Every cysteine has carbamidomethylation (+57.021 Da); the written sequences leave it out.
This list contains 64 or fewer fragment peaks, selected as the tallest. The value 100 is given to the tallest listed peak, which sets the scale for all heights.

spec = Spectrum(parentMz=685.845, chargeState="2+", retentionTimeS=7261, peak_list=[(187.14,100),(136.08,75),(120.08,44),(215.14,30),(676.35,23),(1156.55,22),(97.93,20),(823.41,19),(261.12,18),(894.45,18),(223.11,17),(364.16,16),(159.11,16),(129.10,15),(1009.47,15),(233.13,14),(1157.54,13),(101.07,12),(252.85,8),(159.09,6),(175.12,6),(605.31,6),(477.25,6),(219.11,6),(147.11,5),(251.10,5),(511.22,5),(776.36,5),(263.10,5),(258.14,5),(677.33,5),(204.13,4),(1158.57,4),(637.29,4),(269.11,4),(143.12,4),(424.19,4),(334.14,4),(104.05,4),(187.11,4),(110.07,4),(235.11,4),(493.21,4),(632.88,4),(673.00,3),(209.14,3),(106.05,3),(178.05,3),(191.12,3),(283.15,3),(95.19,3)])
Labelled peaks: 147.11 -> y1 | 204.13 -> y2 | 364.16 -> y3 | 477.25 -> y4 | 605.31 -> y5 | 676.35 -> y6 | 823.41 -> y7 | 1009.47 -> y9 | 1156.55 -> y10 | 215.14 -> b2 | 894.45 -> b8 | 129.10 -> y1-18 | 187.11 -> y2-17 | 187.14 -> a2 | 677.33 -> precursor-17(2+) | 191.12 -> int. AF-28 | 219.11 -> int. AF | 235.11 -> int. FD-28 | 263.10 -> int. FD | 334.14 -> int. FDA | 101.07 -> imm Q | 120.08 -> imm F
Match: TIFDAFAQLCGK
Probability correct: 99%
Modified residues: only the fixed ones; Molecular formula: C62H95N15O18S; Share of listed intensity explained: 58%; Cleavages seen: 9 of 11; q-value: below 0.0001; Protein's organism: Nematostella vectensis; Order not shown by the fragments: T1-I2, D4-A5

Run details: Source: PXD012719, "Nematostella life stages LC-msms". Derived from Nematostella vectensis. Digestion: trypsin. These are HCD spectra acquired on Q Exactive.